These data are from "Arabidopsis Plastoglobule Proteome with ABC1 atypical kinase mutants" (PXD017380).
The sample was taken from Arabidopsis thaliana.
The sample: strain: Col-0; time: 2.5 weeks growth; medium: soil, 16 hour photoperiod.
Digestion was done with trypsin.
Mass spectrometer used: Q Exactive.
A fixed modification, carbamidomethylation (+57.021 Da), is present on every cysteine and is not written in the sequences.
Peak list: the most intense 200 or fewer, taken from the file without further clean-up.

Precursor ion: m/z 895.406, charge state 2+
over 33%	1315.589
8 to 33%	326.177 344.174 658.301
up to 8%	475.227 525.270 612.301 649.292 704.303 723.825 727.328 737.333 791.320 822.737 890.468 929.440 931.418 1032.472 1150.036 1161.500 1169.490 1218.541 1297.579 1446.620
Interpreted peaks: 525.270 y5, 612.301 y6 +S, 727.328 y7 +D, 931.418 y9 +GF, 1032.472 y10 +T, 1161.500 y11 +E, 1218.541 y12 +G, 1315.589 y13 +P, 658.301 y13^2, 1446.620 y14 +M, 723.825 y14^2, 475.227 b4, 1297.579 y13-H2O, 649.292 y13-H2O^2, 326.177 b3-H2O
Candidate peptides:
1) ETIMPGETGFDSYGASK (0.99)
Chemical formula: C77H116N18O29S
Calculated mass: 1788.7876 Da
Explained intensity: 86%
Bond coverage: 9 of 16
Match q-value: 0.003
Observed mass: 1788.797 Da
Stretches of unproven order: E1-I3, G9-F10, Y13-K17